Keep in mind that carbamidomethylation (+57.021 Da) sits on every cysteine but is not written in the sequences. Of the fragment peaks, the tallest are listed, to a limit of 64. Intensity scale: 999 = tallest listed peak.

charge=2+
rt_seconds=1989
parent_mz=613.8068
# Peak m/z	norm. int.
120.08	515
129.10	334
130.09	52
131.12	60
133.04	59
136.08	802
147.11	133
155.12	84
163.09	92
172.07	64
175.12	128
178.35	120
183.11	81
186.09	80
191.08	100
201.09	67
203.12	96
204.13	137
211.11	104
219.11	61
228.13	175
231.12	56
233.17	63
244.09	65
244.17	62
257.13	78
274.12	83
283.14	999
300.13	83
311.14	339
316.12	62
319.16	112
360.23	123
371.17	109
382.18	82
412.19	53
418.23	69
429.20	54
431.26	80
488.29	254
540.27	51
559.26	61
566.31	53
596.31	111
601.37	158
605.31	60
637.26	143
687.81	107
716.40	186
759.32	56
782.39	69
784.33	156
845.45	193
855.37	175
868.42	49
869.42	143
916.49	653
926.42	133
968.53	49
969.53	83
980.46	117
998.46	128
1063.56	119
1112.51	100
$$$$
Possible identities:
  YFAEDIGAGVGK (confident)
Mods: none; Formula: C56H83N13O18; Calculated monoisotopic mass: 1225.5979 Da; Precursor error: +0.9 ppm; Precursor neutral mass: 1225.599 Da
Explained peaks: a2 (283.14); imm(Y) (136.08); y10 (916.49); imm(F) (120.08); b2 (311.14); y1-H2O (129.10); y6 (488.29); y9 (845.45); y8 (716.40); int AGV (228.13); y7 (601.37); y2 (204.13); y1 (147.11); y4 (360.23); y11 (1063.56); b3 (382.18); int GAG (186.09); y5 (431.26); int AE (201.09); int AED (316.12); int FA (219.11); int AEDI (429.20); y1-NH3 (130.09)

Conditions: The sample analysed here came from Arabidopsis thaliana. Experimental condition: material: whole seedlings; time: 11 days old. The protease here was trypsin. Fragmentation was carried out by HCD, with Orbitrap Fusion Lumos as the instrument.